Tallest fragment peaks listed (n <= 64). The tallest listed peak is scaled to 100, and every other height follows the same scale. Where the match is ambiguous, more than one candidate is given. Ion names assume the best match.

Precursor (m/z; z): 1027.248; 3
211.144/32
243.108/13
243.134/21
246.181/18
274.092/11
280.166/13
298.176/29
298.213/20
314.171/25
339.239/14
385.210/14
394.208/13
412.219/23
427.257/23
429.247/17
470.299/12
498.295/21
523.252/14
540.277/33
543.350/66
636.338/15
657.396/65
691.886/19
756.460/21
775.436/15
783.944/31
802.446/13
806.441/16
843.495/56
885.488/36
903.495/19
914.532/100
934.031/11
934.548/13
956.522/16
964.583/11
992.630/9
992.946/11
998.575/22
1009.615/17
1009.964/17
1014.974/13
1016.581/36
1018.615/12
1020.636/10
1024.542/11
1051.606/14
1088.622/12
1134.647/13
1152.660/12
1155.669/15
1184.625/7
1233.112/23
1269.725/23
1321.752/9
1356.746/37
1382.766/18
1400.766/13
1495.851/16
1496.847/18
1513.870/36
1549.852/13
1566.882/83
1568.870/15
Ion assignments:
mz,ion
246.181,y2 +VK
543.350,y5 +PSL
657.396,y6 +N
756.460,y7 +V
843.495,y8 +S
914.532,y9 +A
1155.669,y11 +QL
1269.725,y12 +N
1356.746,y13 +S
1566.882,y15 +PL
783.944,y15++
298.213,b3 +ALL
427.257,b4 +E
498.295,b5 +A
964.583,b9
1051.606,b10 +S
1152.660,b11 +T
1400.766,b13 +FT
1513.870,b14 +L
1009.615,y10-H2O
1549.852,y15-NH3
775.436,y15-NH3++
1134.647,b11-H2O
1382.766,b13-H2O
691.886,b13-H2O++
1495.851,b14-H2O
1496.847,b14-NH3
470.299,a5
211.144,internal-PL
243.108,internal-NQ
243.134,internal-LE
280.166,internal-PLS-H2O
298.176,internal-PLS
314.171,internal-LEA
339.239,internal-PLK
412.219,internal-PLSN
540.277,internal-PLSNQ
Matches:
1. ALLEAPLKQSTFTLPLSNQLASVNPSLVK | 99%
Modified residues: none; Calculated monoisotopic mass: 3078.7329 Da; Explained intensity: 71%; Protein: Latent-transforming growth factor beta-binding protein 2 (LTBP2, Q14767); Neutral mass: 3078.722 Da

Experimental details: The biological material was derived from Homo sapiens. Recorded for this sample: strain: primary adipose-derived stem cells; medium: StemPro E8 serum- and albumin-free medium; time: 24 h preconditioning; method: nanoUPLC C18 reversed phase, Q Exactive Plus, positive mode, label-free. Protease: trypsin. The experiment used HCD for fragmentation.